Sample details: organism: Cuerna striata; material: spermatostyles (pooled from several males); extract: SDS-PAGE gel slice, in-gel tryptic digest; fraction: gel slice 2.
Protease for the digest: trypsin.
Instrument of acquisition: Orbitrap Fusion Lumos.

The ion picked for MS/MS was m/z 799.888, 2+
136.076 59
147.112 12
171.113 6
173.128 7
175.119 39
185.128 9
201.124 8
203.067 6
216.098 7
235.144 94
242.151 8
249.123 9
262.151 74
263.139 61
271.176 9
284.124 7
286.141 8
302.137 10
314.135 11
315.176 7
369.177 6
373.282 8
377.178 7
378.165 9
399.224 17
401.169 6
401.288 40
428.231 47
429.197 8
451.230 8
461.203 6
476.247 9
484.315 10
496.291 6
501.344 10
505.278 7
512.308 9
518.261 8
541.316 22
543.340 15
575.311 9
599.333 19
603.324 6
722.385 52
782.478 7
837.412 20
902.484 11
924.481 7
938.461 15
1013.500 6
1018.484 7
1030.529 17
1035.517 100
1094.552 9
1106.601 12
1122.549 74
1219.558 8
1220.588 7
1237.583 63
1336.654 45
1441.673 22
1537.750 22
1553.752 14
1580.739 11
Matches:
* VYVDSPTDFVVDSR	confident, 99%
Modified residues: none; Formula: C71H107N17O25; Matched intensity: 55%; Backbone bonds with an ion: 11 of 13; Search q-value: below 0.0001; Order not shown by the fragments: V1-Y2, V3-D4
Annotated peaks: 136.076 -> imm(Y); 175.119 -> y1; 203.067 -> int(DS); 235.144 -> a2; 262.151 -> y2; 263.139 -> b2; 284.124 -> int(VDS-H2O); 286.141 -> int(SPT); 302.137 -> int(VDS); 314.135 -> int(PTD); 377.178 -> y3; 378.165 -> int(YVD); 401.169 -> int(DSPT); 461.203 -> int(PTDF); 476.247 -> y4; 518.261 -> y9++; 575.311 -> y5; 722.385 -> y6; 837.412 -> y7; 938.461 -> y8; 1018.484 -> y9-NH3; 1035.517 -> y9; 1122.549 -> y10; 1219.558 -> y11-H2O